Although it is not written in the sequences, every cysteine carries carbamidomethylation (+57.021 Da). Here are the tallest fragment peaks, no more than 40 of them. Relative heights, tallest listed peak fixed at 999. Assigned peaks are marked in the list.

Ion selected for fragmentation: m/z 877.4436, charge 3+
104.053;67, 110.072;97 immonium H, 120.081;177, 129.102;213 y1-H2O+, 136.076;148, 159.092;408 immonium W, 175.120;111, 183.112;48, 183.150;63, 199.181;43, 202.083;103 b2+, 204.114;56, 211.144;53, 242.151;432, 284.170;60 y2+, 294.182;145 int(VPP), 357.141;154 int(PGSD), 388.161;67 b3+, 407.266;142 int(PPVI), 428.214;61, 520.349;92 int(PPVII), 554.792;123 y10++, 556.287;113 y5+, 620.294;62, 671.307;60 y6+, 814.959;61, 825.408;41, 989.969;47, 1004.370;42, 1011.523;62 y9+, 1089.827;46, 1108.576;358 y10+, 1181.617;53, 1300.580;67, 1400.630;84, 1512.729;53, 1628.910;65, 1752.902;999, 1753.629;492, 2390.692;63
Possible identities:
  SNWCPGSDVPPVIIPLNIDSGQHK, probability 90%
Cleavages seen: 7 of 23 | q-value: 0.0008 | From protein: N-glycanase (FUT82_12725, A0AAE6IWY1) | Residues whose order the peaks leave open: S1-N2, C4-I14, L16-I18, S20-Q22, H23-K24

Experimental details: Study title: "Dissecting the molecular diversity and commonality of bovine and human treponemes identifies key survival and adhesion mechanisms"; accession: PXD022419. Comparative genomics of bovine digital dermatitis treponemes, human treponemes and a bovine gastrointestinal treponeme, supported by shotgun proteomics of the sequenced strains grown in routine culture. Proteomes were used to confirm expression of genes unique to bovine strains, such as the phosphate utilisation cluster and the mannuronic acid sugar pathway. Sample details: material: cell pellet. The proteins were cleaved with trypsin. MS/MS acquired on Q Exactive.